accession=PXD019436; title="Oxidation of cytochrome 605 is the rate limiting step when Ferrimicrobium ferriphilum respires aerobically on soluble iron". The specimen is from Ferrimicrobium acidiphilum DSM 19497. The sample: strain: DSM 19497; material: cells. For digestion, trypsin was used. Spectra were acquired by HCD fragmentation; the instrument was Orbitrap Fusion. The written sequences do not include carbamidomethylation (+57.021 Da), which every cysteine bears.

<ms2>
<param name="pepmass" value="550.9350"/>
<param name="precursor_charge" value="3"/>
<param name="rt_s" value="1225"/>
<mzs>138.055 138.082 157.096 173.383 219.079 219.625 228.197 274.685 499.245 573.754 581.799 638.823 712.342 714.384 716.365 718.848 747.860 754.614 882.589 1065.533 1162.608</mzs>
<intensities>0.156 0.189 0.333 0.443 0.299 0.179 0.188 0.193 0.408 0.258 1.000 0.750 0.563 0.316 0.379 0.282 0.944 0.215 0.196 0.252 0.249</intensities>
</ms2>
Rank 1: GVAM(+15.99)NPVDHPLGGGEGK (0.90)
PTMs: oxidation on M4
Molecular formula: C69H111N21O24S
Calculated monoisotopic mass: 1649.7832 Da
Mass error: +0.0 ppm
Cleavages seen: 6 of 16
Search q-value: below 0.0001
From protein: Large ribosomal subunit protein uL2 (rplB, A0A0D8FWX8)
Position in protein: 222-238
Peak identities:
y12²⁺	581.799
y15²⁺	747.860
y13²⁺	638.823
y14²⁺	712.342
b2	157.096
y8	714.384
int. AM(+15.99)	219.079
y11	1065.533
y12	1162.608